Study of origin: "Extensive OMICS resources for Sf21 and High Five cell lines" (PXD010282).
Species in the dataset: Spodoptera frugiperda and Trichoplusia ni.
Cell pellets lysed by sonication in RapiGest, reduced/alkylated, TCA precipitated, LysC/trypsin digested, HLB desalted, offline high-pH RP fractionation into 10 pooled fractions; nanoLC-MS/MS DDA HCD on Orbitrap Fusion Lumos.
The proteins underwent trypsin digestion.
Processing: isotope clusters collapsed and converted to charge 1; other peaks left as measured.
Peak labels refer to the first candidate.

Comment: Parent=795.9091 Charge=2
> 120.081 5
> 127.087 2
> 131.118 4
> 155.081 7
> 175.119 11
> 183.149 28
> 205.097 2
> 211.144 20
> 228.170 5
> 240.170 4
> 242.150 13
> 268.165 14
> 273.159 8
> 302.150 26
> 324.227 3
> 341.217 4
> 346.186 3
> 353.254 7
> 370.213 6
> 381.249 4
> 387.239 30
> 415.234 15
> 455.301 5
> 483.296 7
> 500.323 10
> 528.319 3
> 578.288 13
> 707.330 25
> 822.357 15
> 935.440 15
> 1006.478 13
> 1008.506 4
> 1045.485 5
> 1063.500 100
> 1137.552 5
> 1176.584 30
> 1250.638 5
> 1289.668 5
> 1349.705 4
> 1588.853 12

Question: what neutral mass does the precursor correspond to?
It comes to 1589.804 Da, via (m/z − 1.00728) × 2.

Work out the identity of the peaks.
175.119 [y1]; 578.288 [y6]; 707.330 [y7]; 822.357 [y8]; 935.440 [y9]; 1006.478 [y10]; 1063.500 [y11]; 1176.584 [y12]; 1289.668 [y13]; 205.097 [b2]; 302.150 [b3]; 415.234 [b4]; 528.319 [b5]; 1045.485 [y11-H2O]; 387.239 [a4]; 500.323 [a5]; 127.087 [internal GP-CO]; 155.081 [internal GP]; 183.149 [internal PL-CO]; 211.144 [internal PL]; 242.150 [internal IGA]; 268.165 [internal GPL]; 324.227 [internal PLI]; 381.249 [internal GPLI]; 120.081 [immonium F]

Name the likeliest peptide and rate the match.
FGPLIGAIDEGTSSAR
ID confidence: 0.99

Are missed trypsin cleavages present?
Missed sites: 0.